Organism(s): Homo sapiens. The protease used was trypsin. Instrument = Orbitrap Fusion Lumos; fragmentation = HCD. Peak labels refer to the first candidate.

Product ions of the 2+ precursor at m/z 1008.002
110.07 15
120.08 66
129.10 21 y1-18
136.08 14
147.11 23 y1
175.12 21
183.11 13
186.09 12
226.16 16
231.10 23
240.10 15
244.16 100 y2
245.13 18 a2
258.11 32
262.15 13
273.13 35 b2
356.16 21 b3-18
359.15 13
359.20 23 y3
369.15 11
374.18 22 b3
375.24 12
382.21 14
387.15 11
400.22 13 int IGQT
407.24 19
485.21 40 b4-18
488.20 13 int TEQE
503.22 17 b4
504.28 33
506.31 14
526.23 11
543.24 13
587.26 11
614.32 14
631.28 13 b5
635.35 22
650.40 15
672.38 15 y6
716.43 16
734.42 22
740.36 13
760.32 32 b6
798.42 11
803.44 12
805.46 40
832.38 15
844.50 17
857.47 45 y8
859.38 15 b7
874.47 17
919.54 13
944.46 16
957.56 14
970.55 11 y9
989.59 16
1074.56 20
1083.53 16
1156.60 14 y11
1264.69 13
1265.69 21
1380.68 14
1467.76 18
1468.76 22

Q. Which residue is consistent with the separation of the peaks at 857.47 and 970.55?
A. The residue mass of leucine or isoleucine (L/I) is 113.08, which matches the gap of 113.08.

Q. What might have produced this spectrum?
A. [Acetyl]-MVTEQEVDAIGQTLVDPK (99%)

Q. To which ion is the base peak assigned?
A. m/z 244.16 represents y2, namely the last 2 residues (PK), charge 1+.

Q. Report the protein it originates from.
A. Deoxyhypusine hydroxylase (DOHH, Q9BU89), residues 1 to 18.